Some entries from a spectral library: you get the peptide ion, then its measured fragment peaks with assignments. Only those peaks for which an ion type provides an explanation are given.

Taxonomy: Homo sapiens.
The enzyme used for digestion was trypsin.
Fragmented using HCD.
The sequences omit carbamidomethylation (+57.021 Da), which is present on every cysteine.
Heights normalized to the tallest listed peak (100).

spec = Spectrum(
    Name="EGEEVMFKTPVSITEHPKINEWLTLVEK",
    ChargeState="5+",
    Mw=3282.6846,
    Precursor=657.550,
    peak_list=[(102.056, 54, "a1"), (104.054, 11, "imm M"), (110.072, 22, "imm H"), (120.082, 32, "imm F"), (129.103, 100, "y1-H2O"), (130.066, 17, "y2-NH3++"), (147.114, 18, "y1"), (159.093, 40, "imm W"), (169.062, 36, "b2-H2O"), (169.135, 43, "int PV-CO"), (173.129, 14, "int SI-CO"), (187.073, 12, "b2"), (197.130, 20, "int PV"), (201.125, 20, "int SI"), (229.120, 14, "int EV"), (241.083, 47, "int EE-H2O"), (258.146, 21, "y2-H2O"), (259.094, 20, "int EE"), (276.155, 11, "y2"), (276.172, 19, "int FK"), (298.105, 49, "b3-H2O"), (375.227, 20, "y3"), (407.213, 11, "int MFK"), (427.149, 67, "b4-H2O"), (488.311, 19, "y4"), (526.219, 51, "b5-H2O"), (589.361, 79, "y5"), (679.708, 14, "y17+++"), (702.446, 54, "y6"), (735.427, 27, "y12++"), (735.928, 27, "y12++ M+1"), (745.081, 45, "y19+++"), (778.773, 16, "y20+++"), (803.961, 16, "y13++"), (868.484, 11, "y14++"), (888.528, 20, "y7"), (919.003, 32, "y15++"), (975.551, 13, "y16++"), (1019.064, 46, "y17++"), (1033.470, 14, "b9-H2O"), (1068.598, 12, "y18++"), (1117.121, 12, "y19++")]
)
Probability: 0.99